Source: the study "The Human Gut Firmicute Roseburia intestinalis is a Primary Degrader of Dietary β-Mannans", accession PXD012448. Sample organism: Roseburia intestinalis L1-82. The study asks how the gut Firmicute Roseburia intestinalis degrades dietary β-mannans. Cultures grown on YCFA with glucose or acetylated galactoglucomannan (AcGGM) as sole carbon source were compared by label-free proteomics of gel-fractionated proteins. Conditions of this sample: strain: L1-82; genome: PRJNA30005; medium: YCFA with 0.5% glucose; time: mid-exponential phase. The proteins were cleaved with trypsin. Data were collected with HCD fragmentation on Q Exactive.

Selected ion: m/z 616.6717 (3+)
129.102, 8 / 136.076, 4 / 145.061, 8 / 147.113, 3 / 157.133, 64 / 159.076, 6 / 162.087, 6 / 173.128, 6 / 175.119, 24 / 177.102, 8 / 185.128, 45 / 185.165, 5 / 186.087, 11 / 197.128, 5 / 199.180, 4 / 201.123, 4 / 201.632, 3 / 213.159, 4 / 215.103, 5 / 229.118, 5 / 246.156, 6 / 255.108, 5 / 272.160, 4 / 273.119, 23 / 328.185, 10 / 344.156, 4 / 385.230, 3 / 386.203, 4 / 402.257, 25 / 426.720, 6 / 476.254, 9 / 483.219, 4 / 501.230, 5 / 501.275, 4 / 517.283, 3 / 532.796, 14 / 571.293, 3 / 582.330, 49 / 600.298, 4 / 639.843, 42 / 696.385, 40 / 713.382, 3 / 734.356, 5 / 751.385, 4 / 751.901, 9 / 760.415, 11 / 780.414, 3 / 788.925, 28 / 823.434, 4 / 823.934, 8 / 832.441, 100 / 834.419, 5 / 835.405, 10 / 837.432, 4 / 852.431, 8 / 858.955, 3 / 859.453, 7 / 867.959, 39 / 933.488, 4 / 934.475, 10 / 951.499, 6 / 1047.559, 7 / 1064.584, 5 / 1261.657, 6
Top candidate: LASGQIDVLVTYADARR 99%
Modified residues: none; Formula: C80H134N24O26; Mass error: +1.7 ppm; Intensity explained: 92%; Observed mass: 1846.993 Da; Order not fixed by the main ion series: Y12-A13, A15-R16
Ions assigned:
129.102, 8 [?] / 136.076, 4 [Imm-Y] / 145.061, 8 [int. SG] / 147.113, 3 [?] / 157.133, 64 [a2] / 159.076, 6 [int. AS] / 162.087, 6 [?] / 173.128, 6 [int. VT-CO] / 175.119, 24 [y1] / 177.102, 8 [?] / 185.128, 45 [b2] / 185.165, 5 [int. VL-CO] / 186.087, 11 [int. GQ] / 197.128, 5 [?] / 199.180, 4 [?] / 201.123, 4 [int. VT] / 201.632, 3 [y3 2+] / 213.159, 4 [int. VL] / 215.103, 5 [int. DV] / 229.118, 5 [int. ID] / 246.156, 6 [?] / 255.108, 5 [int. SGQ-H2O] / 272.160, 4 [b3] / 273.119, 23 [int. SGQ] / 328.185, 10 [int. IDV] / 344.156, 4 [int. ASGQ] / 385.230, 3 [y3-NH3] / 386.203, 4 [int. SGQI] / 402.257, 25 [y3] / 426.720, 6 [y7 2+] / 476.254, 9 [y8 2+] / 483.219, 4 [?] / 501.230, 5 [?] / 501.275, 4 [?] / 517.283, 3 [y4] / 532.796, 14 [y9 2+] / 571.293, 3 [y5-NH3] / 582.330, 49 [y10 2+] / 600.298, 4 [?] / 639.843, 42 [y11 2+] / 696.385, 40 [y12 2+] / 713.382, 3 [?] / 734.356, 5 [y6-NH3] / 751.385, 4 [y6] / 751.901, 9 [y13-NH3 2+] / 760.415, 11 [y13 2+] / 780.414, 3 [y14-NH3 2+] / 788.925, 28 [y14 2+] / 823.434, 4 [y15-H2O 2+] / 823.934, 8 [y15-NH3 2+] / 832.441, 100 [y15 2+] / 834.419, 5 [y7-H2O] / 835.405, 10 [y7-NH3] / 837.432, 4 [?] / 852.431, 8 [y7] / 858.955, 3 [y16-H2O 2+] / 859.453, 7 [y16-NH3 2+] / 867.959, 39 [y16 2+] / 933.488, 4 [y8-H2O] / 934.475, 10 [y8-NH3] / 951.499, 6 [y8] / 1047.559, 7 [y9-NH3] / 1064.584, 5 [y9] / 1261.657, 6 [y11-NH3]